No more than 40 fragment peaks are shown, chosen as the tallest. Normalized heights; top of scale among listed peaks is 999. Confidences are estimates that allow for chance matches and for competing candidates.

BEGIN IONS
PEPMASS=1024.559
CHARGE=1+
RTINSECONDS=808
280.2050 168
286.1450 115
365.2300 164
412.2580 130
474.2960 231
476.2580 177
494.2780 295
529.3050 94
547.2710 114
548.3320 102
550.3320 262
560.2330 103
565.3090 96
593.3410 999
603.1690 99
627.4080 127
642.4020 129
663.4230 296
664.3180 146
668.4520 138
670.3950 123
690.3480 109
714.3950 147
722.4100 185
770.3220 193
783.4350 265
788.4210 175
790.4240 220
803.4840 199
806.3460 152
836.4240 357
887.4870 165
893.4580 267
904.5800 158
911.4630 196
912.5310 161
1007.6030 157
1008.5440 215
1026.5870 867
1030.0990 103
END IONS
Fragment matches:
788.4210 → y7+
887.4870 → y8+ +V
365.2300 → b3+ +HVK
494.2780 → b4+ +E
593.3410 → b5+ +V
836.4240 → b7+ +QD
893.4580 → b8+ +G
286.1450 → y3-H2O+
476.2580 → b4-H2O+
Likeliest peptide: HVKEVQDGI
Estimated confidence: confident
PTMs: none
Calculated monoisotopic mass: 1023.5349 Da
Bonds covered: 7 of 8
From protein: Cold shock domain-containing protein E1 (CSDE1, O75534)

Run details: This sample is of Homo sapiens origin. Proteolytic digestion was not part of the sample preparation. Instrument of acquisition: timsTOF SCP.